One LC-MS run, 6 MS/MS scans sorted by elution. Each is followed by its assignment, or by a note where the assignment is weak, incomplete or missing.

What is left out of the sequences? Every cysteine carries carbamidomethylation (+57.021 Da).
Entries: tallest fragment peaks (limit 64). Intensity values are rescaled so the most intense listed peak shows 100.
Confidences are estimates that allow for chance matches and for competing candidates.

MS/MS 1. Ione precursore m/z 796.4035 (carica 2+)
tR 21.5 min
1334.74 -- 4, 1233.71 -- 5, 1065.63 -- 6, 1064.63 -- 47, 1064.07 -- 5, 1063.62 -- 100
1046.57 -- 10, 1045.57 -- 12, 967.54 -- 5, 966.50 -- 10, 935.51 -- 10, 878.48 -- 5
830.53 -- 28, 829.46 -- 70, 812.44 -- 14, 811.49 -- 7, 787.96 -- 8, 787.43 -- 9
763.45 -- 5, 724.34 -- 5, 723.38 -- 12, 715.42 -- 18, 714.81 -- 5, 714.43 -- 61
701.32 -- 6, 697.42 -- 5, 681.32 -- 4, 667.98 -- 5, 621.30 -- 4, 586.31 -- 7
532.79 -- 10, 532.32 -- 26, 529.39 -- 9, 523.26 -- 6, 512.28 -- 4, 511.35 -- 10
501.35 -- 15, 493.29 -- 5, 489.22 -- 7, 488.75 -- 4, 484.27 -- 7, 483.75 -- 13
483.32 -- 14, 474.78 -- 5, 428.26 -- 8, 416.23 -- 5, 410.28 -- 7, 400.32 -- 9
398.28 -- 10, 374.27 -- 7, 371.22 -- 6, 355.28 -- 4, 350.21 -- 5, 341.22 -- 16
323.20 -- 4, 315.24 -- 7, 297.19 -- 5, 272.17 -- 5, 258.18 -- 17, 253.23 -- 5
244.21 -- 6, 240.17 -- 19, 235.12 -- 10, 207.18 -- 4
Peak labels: 244.21: y2+, 714.43: y6+, 829.46: y7+, 966.50: y8+, 483.75: y8++, 1063.62: y9+, 532.32: y9++, 1334.74: y12+, 667.98: y12++, 258.18: b2+, 416.23: b4+, 529.39: b5+, 763.45: b7+, 878.48: b8+, 935.51: b9+, 323.20: y3-H2O+, 697.42: y6-NH3+, 811.49: y7-H2O+, 812.44: y7-NH3+, 1045.57: y9-H2O+, 240.17: b2-H2O+, 398.28: b4-H2O+, 511.35: b5-H2O+, 501.35: a5+, 341.22: y3+ or b3-H2O+, 787.43: p-H2O++, 830.53: y7+ isotope, 967.54: y8+ isotope
Putative peptide: EKTGIPHN(deam)GCRPPK
ID confidence: 98%
Next best: none
Elemental formula: C67H110N22O21S
Calculated mass: 1590.7937 Da

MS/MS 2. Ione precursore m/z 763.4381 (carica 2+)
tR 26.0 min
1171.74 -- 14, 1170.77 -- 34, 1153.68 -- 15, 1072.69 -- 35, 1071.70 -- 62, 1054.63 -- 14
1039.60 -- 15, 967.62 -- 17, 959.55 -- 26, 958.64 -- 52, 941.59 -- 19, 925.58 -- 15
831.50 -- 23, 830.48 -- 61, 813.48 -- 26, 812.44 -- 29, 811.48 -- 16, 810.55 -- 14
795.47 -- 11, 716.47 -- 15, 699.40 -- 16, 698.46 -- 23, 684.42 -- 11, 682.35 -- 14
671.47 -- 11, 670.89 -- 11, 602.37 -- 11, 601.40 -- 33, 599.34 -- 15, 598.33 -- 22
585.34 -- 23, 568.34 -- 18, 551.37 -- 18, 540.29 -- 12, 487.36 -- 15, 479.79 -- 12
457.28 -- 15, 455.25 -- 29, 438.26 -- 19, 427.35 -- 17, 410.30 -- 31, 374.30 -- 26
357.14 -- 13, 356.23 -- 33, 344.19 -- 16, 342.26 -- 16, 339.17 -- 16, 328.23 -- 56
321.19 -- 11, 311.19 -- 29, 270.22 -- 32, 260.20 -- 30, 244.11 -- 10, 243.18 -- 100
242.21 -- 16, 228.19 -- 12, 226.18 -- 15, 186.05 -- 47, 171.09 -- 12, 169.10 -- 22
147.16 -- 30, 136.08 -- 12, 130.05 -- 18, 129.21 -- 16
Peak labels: 147.16: y1+, 260.20: y2+, 374.30: y3+, 487.36: y4+, 602.37: y5+, 716.47: y6+, 830.48: y7+, 958.64: y8+, 479.79: y8++, 1071.70: y9+, 1170.77: y10+, 670.89: y12++, 186.05: b2+, 243.18: b3+, 356.23: b4+, 455.25: b5+, 568.34: b6+, 810.55: b8+, 1039.60: b10+, 129.21: y1-H2O+, 242.21: y2-H2O+, 585.34: y5-NH3+, 698.46: y6-H2O+, 941.59: y8-NH3+, 1054.63: y9-NH3+, 1153.68: y10-NH3+, 169.10: b2-NH3+, 226.18: b3-NH3+, 339.17: b4-NH3+, 438.26: b5-NH3+, 551.37: b6-NH3+, 328.23: a4+, 427.35: a5+, 831.50: y7+ isotope, 959.55: y8+ isotope, 1072.69: y9+ isotope, 1171.74: y10+ isotope
Putative peptide: GQGLVIKNNN(deam)LNLK
ID confidence: 65%
Next best: GQGLVIKNN(deam)NLNLK 30%
The doubt is over which residue is modified.

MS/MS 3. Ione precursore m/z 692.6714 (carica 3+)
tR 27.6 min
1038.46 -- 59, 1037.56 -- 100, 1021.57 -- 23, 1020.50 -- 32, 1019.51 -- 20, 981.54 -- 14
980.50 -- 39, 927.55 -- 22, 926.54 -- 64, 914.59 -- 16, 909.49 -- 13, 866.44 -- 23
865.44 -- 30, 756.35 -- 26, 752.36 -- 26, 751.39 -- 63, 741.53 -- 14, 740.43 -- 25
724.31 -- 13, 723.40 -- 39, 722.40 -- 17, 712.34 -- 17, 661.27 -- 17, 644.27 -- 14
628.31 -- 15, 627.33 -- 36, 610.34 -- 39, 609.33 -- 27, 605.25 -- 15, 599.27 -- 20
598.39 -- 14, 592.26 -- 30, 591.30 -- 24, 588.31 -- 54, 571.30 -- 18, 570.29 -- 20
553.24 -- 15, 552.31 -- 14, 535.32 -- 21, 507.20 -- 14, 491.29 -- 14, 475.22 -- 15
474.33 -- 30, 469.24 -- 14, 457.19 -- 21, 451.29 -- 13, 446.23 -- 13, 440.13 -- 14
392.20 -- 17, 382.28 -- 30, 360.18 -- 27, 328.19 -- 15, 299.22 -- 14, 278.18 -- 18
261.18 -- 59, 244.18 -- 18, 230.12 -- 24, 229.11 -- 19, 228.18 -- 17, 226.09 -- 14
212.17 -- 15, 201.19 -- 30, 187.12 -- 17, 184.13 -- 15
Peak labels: 261.18: y2+, 360.18: y3+, 474.33: y4+, 588.31: y5+, 751.39: y6+, 866.44: y7+, 980.50: y8+, 1037.56: y9+, 382.28: b4+, 469.24: b5+, 570.29: b6+, 627.33: b7+, 740.43: b8+, 926.54: b10+, 244.18: y2-NH3+, 1019.51: y9-H2O+, 1020.50: y9-NH3+, 451.29: b5-H2O+, 552.31: b6-H2O+, 609.33: b7-H2O+, 610.34: b7-NH3+, 722.40: b8-H2O+, 723.40: b8-NH3+, 628.31: b7+ isotope, 724.31: b8-NH3+ isotope, 741.53: b8+ isotope, 752.36: y6+ isotope, 927.55: b10+ isotope, 981.54: y8+ isotope, 1021.57: y9-NH3+ isotope, 1038.46: y9+ isotope
Putative peptide: LGPNSTGIADLGNN(deam)YNNVNK
ID confidence: 65%
Next best: LGPNSTGIADLGN(deam)NYNNVNK 30%
The doubt is over which residue is modified.

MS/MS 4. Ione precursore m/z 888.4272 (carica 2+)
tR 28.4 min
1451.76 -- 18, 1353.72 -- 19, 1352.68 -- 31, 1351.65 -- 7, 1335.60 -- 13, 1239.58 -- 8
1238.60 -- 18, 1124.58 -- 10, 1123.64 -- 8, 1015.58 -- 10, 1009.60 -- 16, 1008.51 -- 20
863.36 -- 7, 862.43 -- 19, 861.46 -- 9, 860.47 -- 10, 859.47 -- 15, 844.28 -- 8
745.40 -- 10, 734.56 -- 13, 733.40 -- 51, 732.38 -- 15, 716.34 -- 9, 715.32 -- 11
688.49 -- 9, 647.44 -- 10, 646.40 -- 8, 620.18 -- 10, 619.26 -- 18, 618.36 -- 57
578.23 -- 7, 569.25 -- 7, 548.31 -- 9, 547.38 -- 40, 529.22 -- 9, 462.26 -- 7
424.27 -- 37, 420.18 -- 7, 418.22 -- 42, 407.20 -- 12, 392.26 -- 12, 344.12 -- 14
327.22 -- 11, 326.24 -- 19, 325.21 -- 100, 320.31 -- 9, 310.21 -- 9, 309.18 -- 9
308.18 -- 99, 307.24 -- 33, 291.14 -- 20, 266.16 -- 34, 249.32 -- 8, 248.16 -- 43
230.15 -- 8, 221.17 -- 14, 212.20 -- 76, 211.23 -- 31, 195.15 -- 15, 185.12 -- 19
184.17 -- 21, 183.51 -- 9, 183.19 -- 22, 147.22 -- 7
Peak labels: 147.22: y1+, 248.16: y2+, 418.22: y4+, 547.38: y5+, 618.36: y6+, 733.40: y7+, 862.43: y8+, 1124.58: y10+, 1238.60: y11+, 1352.68: y12+, 1451.76: y13+, 212.20: b2+, 325.21: b3+, 424.27: b4+, 230.15: y2-H2O+, 529.22: y5-H2O+, 715.32: y7-H2O+, 1335.60: y12-NH3+, 195.15: b2-NH3+, 307.24: b3-H2O+, 308.18: b3-NH3+, 407.20: b4-NH3+, 548.31: y5+ isotope, 619.26: y6+ isotope, 734.56: y7+ isotope, 863.36: y8+ isotope, 1239.58: y11+ isotope, 1353.72: y12+ isotope
Putative peptide: NPLVNNDFEN(deam)AEGLTK
ID confidence: 70%
Next best: NPLVNN(deam)DFENAEGLTK 25%
The doubt is over which residue is modified.

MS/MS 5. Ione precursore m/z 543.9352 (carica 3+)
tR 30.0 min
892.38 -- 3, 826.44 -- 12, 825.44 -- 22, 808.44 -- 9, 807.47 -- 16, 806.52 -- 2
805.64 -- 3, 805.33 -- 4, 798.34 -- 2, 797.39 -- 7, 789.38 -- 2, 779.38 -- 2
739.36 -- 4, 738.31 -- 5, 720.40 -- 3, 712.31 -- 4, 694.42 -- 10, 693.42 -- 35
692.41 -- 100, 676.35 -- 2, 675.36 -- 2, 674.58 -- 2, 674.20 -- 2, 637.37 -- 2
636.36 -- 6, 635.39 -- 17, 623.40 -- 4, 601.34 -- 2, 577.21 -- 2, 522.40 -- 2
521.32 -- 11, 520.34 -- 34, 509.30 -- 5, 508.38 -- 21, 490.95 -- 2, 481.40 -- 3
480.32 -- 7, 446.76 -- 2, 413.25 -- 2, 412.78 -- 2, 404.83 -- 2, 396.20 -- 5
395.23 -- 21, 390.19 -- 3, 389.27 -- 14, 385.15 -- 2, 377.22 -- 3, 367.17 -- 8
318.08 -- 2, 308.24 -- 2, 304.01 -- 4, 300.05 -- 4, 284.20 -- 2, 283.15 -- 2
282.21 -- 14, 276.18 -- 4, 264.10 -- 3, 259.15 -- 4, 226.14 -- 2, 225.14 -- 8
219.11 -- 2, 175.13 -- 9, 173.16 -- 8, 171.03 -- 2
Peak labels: 175.13: y1+, 276.18: y2+, 389.27: y3+, 520.34: y4+, 635.39: y5+, 692.41: y6+, 225.14: b2+, 282.21: b3+, 395.23: b4+, 508.38: b5+, 623.40: b6+, 738.31: b7+, 825.44: b8+, 413.25: b8++, 259.15: y2-NH3+, 377.22: b4-H2O+, 720.40: b7-H2O+, 807.47: b8-H2O+, 367.17: a4+, 480.32: a5+, 390.19: y3+ isotope, 396.20: b4+ isotope, 509.30: b5+ isotope, 521.32: y4+ isotope, 636.36: y5+ isotope, 693.42: y6+ isotope, 808.44: b8-H2O+ isotope, 826.44: b8+ isotope
Putative peptide: SHGLIN(deam)DSIGDMLTR
ID confidence: 90%
Next best: none
Elemental formula: C67H112N20O25S
Calculated mass: 1628.7828 Da

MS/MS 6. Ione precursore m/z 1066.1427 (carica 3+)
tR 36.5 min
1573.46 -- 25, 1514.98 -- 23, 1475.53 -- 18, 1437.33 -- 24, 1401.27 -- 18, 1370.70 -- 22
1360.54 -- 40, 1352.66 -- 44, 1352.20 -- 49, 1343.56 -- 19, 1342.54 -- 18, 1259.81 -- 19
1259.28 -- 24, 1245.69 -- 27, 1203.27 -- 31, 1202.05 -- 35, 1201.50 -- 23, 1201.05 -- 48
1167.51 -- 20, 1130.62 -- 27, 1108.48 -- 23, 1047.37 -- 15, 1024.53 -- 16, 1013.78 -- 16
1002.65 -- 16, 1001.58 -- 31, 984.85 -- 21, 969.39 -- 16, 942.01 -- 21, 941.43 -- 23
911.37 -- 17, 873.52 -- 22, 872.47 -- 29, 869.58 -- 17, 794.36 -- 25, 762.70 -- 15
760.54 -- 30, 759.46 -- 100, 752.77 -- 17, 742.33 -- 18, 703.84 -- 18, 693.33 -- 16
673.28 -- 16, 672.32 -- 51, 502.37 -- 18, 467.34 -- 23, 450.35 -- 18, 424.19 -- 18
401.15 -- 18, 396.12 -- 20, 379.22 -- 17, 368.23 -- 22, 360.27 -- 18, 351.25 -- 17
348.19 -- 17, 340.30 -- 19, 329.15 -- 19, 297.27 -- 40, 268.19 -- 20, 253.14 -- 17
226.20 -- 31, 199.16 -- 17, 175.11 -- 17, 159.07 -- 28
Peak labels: 175.11: y1+, 360.27: y4+, 502.37: y6+, 672.32: y8+, 759.46: y9+, 872.47: y10+, 1001.58: y11+, 1130.62: y12+, 1245.69: y13+, 1360.54: y14+, 1475.53: y15+, 1201.05: y23++, 1401.27: y26++, 396.12: b5+, 742.33: y9-NH3+, 297.27: a4+, 368.23: a5+, 467.34: a6+, 159.07: imm. W, 673.28: y8+ isotope, 760.54: y9+ isotope, 1002.65: y11+ isotope
Putative peptide: AVGPAVWDWMSDIAAEDDDEEISAVAAGGAR with a sodium ion in place of a proton (+21.982 Da); the site is not settled
ID confidence: 40%
Next best: none

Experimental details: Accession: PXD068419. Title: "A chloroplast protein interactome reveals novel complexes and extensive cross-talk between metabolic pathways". Sample species: Chlamydomonas reinhardtii. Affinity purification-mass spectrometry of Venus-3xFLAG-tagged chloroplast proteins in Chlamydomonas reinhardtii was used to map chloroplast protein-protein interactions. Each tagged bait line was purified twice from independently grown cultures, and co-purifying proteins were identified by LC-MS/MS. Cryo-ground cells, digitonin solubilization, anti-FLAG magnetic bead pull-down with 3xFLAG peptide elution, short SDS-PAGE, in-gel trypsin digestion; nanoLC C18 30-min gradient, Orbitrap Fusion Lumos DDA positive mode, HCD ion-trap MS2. The peptides come from proteins digested with trypsin. Which instrument? Orbitrap Fusion Lumos. Fragment masses are of low resolution, good to about 0.5 m/z.